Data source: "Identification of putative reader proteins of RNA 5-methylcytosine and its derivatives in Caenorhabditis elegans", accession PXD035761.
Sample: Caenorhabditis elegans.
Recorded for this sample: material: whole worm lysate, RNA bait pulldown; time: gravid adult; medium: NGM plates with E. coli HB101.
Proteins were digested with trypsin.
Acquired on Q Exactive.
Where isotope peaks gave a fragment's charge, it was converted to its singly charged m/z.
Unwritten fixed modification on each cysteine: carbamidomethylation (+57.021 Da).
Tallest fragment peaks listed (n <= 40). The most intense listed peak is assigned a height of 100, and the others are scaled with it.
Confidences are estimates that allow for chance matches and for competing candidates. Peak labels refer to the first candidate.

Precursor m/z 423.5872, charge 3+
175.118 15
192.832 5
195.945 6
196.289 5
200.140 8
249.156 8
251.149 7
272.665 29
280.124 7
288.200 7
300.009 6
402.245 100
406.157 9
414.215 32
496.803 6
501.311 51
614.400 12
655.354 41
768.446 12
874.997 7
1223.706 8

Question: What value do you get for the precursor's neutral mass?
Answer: 1267.740 Da = 3 × (m/z − 1.00728).

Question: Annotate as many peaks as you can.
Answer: 175.12 -> y1 +R, 288.20 -> y2 +I, 402.25 -> y3 +N, 501.31 -> y4 +V, 614.40 -> y5 +L, 496.80 -> y8²⁺ +HLQ, 414.22 -> b3 +YIH, 655.35 -> b5 +LQ, 768.45 -> b6 +L, 249.16 -> a2, 251.15 -> IH internal

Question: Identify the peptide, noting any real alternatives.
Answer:
1) YIHLQLVNIR | 0.99